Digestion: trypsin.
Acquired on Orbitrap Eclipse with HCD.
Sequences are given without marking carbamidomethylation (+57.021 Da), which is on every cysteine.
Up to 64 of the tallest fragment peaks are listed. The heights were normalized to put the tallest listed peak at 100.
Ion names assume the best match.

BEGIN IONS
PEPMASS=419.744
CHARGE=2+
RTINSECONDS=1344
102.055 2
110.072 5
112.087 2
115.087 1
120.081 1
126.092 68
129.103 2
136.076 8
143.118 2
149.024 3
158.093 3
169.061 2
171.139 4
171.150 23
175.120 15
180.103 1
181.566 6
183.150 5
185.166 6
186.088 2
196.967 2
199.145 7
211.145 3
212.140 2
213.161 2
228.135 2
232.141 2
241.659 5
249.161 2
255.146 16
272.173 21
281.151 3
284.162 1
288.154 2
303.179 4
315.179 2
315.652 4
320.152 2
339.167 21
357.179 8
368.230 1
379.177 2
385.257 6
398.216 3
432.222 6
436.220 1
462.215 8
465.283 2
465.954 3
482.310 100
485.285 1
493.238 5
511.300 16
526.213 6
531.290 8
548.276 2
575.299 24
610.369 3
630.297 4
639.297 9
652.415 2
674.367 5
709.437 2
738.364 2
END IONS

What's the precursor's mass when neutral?
Applying (m/z − 1.00728) × 2 yields 837.473 Da.

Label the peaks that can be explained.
[(102.055, "a1+"), (112.087, "imm. R-NH3"), (126.092, "imm. K(ac)-NH3"), (143.118, "imm. K(ac)"), (158.093, "y1-NH3+"), (169.061, "b2-H2O+"), (175.120, "y1+"), (183.150, "int(PL-CO)"), (211.145, "int(PL)"), (228.135, "int(GK[Acetyl])"), (241.659, "y4++"), (255.146, "y2-NH3+"), (272.173, "y2+"), (284.162, "b5++"), (339.167, "b3-H2O+"), (357.179, "b3+"), (368.230, "y3-NH3+"), (385.257, "y3+"), (436.220, "b4-H2O+"), (465.283, "y4-NH3+"), (482.310, "y4+"), (652.415, "y5+"), (709.437, "y6+")]

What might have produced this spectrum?
EGK[Acetyl]PLPR (confidence 0.99)

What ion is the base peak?
The annotation at m/z 482.310 is y4+, which stands for the last 4 residues (PLPR), charge 1+.

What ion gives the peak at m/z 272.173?
m/z: 272.173 | Ion: y2+ | Description: the last 2 residues (PR), charge 1+

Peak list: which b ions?
b3 and b5.